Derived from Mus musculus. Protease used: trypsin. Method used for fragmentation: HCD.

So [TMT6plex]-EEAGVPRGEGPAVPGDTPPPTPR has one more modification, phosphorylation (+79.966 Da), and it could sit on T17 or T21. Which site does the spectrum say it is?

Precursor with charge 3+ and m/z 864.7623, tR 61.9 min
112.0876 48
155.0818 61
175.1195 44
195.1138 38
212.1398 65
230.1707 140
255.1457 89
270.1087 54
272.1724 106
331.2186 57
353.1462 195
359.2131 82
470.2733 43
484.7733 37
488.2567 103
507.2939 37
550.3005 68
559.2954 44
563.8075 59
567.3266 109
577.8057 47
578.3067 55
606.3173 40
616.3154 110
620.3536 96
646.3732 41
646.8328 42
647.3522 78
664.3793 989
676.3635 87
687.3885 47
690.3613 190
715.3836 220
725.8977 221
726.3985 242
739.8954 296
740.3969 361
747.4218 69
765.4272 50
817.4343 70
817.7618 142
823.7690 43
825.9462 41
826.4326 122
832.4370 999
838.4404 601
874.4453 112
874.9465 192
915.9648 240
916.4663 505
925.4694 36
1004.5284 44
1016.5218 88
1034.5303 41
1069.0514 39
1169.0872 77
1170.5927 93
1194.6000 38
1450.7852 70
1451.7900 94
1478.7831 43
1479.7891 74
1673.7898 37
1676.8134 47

T17 is the site: [TMT6plex]-EEAGVPRGEGPAVPGDT[Phospho]PPPTPR. The site that agrees with y4 at 470.2733, y5 at 567.3266 and y6 at 664.3793 is T17 and not T21.

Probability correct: 99%
Peak labels: 175.1195 [y1] | 272.1724 [y2] | 470.2733 [y4] | 567.3266 [y5] | 664.3793 [y6] | 359.2131 [b1] | 488.2567 [b2] | 559.2954 [b3] | 616.3154 [b4] | 715.3836 [b5] | 484.7733 [b7++] | 577.8057 [b9++] | 606.3173 [b10++] | 690.3613 [b12++] | 1478.7831 [b13] | 739.8954 [b13++] | 874.4453 [b16++] | 255.1457 [y2-NH3] | 550.3005 [y5-NH3] | 646.3732 [y6-H2O] | 647.3522 [y6-NH3] | 747.4218 [y7-H3PO4] | 1016.5218 [y10-H3PO4] | 1194.6000 [b10-NH3] | 915.9648 [b17-H3PO4++] | 331.2186 [a1] | 687.3885 [a5] | 1450.7852 [a13] | 270.1087 [internal PGD] | 112.0876 [immonium R-NH3] | 230.1707 [cleaved tag] | 578.3067 [b9++ iso1] | 740.3969 [b13++ iso1] | 874.9465 [b16++ iso1] | 916.4663 [b17-H3PO4++ iso1] | 1451.7900 [a13 iso1] | 1479.7891 [b13 iso1]